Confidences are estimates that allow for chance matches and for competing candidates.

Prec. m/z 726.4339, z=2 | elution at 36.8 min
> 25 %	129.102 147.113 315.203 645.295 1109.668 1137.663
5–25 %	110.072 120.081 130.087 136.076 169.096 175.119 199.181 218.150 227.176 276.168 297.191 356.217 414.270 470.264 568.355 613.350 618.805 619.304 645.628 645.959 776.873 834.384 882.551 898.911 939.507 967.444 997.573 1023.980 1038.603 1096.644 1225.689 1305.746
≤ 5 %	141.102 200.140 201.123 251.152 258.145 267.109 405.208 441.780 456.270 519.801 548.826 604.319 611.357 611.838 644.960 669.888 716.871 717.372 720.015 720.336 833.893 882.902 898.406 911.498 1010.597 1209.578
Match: LLEVDNRVVVPAK
Est. probability: 99%
Modified residues: none
Precursor mass error: +1.7 ppm
Intensity explained: 65%
Backbone bonds with an ion: 10 of 12
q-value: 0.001
Precursor neutral mass: 1450.853 Da
Residues whose order the peaks leave open: N6-V8
Peak annotations: 129.102 -> y1-H2O, 130.087 -> y1-NH3, 141.102 -> PA-CO internal, 147.113 -> y1, 169.096 -> PA internal, 199.181 -> a2, 200.140 -> y2-H2O, 201.123 -> y2-NH3, 218.150 -> y2, 227.176 -> b2, 297.191 -> y3-H2O, 315.203 -> y3, 356.217 -> b3, 414.270 -> y4, 441.780 -> y8++, 470.264 -> b8++, 519.801 -> b9++, 548.826 -> y10++, 613.350 -> y11++, 669.888 -> y12++, 882.551 -> y8, 997.573 -> y9, 1010.597 -> a9, 1038.603 -> b9, 1096.644 -> y10, 1109.668 -> a10, 1137.663 -> b10, 1225.689 -> y11, 1305.746 -> b12

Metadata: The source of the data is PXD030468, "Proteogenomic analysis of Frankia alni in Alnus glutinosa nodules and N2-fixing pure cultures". Conditions of this sample: organism: Frankia alni; strain: ACN14a. Digest: trypsin. The measurements were made on Q Exactive HF.